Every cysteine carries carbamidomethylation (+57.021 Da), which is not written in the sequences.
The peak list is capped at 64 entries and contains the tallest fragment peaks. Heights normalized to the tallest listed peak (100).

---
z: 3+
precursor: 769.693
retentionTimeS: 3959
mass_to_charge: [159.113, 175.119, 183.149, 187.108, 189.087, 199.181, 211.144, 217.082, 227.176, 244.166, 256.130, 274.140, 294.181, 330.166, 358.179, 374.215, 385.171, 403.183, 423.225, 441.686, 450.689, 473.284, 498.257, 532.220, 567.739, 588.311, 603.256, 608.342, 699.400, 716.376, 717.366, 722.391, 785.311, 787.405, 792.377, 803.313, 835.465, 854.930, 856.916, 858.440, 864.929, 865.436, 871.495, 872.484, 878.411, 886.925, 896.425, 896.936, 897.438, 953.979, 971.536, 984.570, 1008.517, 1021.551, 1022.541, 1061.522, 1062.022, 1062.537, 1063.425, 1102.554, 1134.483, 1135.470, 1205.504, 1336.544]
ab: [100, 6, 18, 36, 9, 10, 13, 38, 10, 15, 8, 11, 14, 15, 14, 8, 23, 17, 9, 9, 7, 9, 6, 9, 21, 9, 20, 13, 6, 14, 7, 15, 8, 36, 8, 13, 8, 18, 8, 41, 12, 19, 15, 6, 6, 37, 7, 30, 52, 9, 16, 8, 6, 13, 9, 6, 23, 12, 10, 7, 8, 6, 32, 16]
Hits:
1. (ac)-ADRDESSPYAAMLAAQDVAQR: very low
Identified fragments:
- y1, 175.119
- y3, 374.215
- y4, 473.284
- y5, 588.311
- y6, 716.376
- y7, 787.405
- y8, 858.440
- y9, 971.536
- y10, 1102.554
- b7, 803.313
- b8^2, 450.689
- b9, 1063.425
- b9^2, 532.220
- b10, 1134.483
- b10^2, 567.739
- b11, 1205.504
- b11^2, 603.256
- b12, 1336.544
- b7-18, 785.311
- b8-18^2, 441.686

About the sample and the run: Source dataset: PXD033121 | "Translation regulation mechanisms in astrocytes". The sample was prepared from Mus musculus. The protease used was trypsin. Fragmentation was carried out by HCD, with Q Exactive HF as the instrument.